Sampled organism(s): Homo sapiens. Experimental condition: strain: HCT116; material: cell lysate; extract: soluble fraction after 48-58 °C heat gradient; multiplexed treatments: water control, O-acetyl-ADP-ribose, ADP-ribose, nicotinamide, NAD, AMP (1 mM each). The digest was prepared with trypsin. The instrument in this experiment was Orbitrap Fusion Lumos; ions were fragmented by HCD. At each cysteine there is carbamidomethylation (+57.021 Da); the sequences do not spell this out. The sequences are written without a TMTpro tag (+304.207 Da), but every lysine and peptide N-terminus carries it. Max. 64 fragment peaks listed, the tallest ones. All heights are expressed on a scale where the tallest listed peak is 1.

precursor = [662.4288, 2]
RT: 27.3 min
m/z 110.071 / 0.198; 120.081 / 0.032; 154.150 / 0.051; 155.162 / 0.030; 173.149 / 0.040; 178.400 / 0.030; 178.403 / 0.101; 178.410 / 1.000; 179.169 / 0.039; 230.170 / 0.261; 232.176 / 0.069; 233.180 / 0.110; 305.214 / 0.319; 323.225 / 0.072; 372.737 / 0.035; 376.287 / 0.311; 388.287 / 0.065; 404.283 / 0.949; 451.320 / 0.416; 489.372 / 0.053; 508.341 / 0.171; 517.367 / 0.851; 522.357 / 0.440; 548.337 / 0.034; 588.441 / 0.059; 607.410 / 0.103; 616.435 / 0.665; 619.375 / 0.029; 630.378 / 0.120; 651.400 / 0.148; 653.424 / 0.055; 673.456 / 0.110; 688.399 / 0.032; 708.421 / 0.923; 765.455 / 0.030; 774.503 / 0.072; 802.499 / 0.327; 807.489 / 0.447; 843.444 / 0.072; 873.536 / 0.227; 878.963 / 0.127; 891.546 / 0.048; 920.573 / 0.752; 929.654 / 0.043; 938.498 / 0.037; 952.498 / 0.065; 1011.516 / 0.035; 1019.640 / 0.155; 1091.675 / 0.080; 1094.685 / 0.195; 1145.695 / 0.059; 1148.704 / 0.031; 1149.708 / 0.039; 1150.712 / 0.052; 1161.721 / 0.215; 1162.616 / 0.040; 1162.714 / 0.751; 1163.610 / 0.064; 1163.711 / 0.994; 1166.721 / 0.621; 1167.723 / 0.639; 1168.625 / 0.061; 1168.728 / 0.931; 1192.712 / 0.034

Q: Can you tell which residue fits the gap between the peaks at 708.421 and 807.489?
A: Taking the difference yields 99.068, in agreement with valine (V), residue mass 99.068.

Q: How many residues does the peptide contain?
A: The peptide has 7 residues.

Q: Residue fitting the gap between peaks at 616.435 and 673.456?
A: The gap is 57.021, which matches glycine (G), residue mass 57.021.

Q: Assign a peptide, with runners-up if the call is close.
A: VLVGEAK
Probability correct: 0.99

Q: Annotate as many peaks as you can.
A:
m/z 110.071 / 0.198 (unknown); 120.081 / 0.032 (unknown); 154.150 / 0.051 (unknown); 155.162 / 0.030 (unknown); 173.149 / 0.040 (unknown); 178.400 / 0.030 (unknown); 178.403 / 0.101 (unknown); 178.410 / 1.000 (unknown); 179.169 / 0.039 (unknown); 230.170 / 0.261 (unknown); 232.176 / 0.069 (unknown); 233.180 / 0.110 (unknown); 305.214 / 0.319 (whole tag); 323.225 / 0.072 (unknown); 372.737 / 0.035 (unknown); 376.287 / 0.311 (a1); 388.287 / 0.065 (unknown); 404.283 / 0.949 (b1); 451.320 / 0.416 (y1); 489.372 / 0.053 (a2); 508.341 / 0.171 (unknown); 517.367 / 0.851 (b2); 522.357 / 0.440 (y2); 548.337 / 0.034 (unknown); 588.441 / 0.059 (a3); 607.410 / 0.103 (unknown); 616.435 / 0.665 (b3); 619.375 / 0.029 (unknown); 630.378 / 0.120 (unknown); 651.400 / 0.148 (y3); 653.424 / 0.055 (prec-H2O(2+)); 673.456 / 0.110 (b4); 688.399 / 0.032 (unknown); 708.421 / 0.923 (y4); 765.455 / 0.030 (unknown); 774.503 / 0.072 (a5); 802.499 / 0.327 (b5); 807.489 / 0.447 (y5); 843.444 / 0.072 (unknown); 873.536 / 0.227 (b6); 878.963 / 0.127 (unknown); 891.546 / 0.048 (unknown); 920.573 / 0.752 (y6); 929.654 / 0.043 (unknown); 938.498 / 0.037 (unknown); 952.498 / 0.065 (unknown); 1011.516 / 0.035 (unknown); 1019.640 / 0.155 (unknown); 1091.675 / 0.080 (unknown); 1094.685 / 0.195 (unknown); 1145.695 / 0.059 (unknown); 1148.704 / 0.031 (unknown); 1149.708 / 0.039 (unknown); 1150.712 / 0.052 (unknown); 1161.721 / 0.215 (unknown); 1162.616 / 0.040 (unknown); 1162.714 / 0.751 (unknown); 1163.610 / 0.064 (unknown); 1163.711 / 0.994 (unknown); 1166.721 / 0.621 (unknown); 1167.723 / 0.639 (unknown); 1168.625 / 0.061 (unknown); 1168.728 / 0.931 (unknown); 1192.712 / 0.034 (unknown)

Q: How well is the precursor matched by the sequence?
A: Calculated m/z: 662.4282; error: +0.9 ppm.